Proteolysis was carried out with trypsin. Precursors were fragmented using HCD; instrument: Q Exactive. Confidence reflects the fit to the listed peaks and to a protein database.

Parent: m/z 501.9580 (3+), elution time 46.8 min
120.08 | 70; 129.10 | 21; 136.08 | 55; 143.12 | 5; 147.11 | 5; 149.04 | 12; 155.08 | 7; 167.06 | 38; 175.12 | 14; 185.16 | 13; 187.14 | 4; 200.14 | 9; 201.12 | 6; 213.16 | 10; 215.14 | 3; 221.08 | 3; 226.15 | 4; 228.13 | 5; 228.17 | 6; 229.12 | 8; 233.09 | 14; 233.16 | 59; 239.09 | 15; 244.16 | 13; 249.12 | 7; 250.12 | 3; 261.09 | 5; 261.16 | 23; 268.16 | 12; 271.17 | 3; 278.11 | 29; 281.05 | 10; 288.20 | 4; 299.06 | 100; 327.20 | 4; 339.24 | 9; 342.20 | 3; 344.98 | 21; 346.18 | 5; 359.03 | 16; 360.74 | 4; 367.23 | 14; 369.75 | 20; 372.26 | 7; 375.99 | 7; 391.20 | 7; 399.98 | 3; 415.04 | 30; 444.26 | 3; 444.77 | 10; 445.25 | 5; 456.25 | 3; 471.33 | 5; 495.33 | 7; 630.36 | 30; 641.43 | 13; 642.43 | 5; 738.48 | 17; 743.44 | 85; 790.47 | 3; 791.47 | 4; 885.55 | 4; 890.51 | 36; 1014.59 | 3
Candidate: YNLVEFPGLVKPK, almost certain, 99%
Elemental formula: C73H114N16O18
Calculated mass: 1502.8497 Da
Bonds covered: 10 of 12
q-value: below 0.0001
Measured neutral mass: 1502.852 Da
Residues whose order the peaks leave open: Y1-N2, G8-L9
Interpreted peaks: y_1 at 147.11, y_2 at 244.16, y_3 at 372.26, y_4 at 471.33, y_6 at 641.43, y_7 at 738.48, y_7^2 at 369.75, y_8 at 885.55, y_9 at 1014.59, b_2 at 278.11, b_3 at 391.20, y_1-H2O at 129.10, y_2-H2O at 226.15, b_2-NH3 at 261.09, a_2 at 250.12, int. PGL at 268.16, int. NLV at 327.20, int. LVE at 342.20, int. PGLV at 367.23, int. NLVE at 456.25, int. PGLVK at 495.33, F immonium at 120.08, Y immonium at 136.08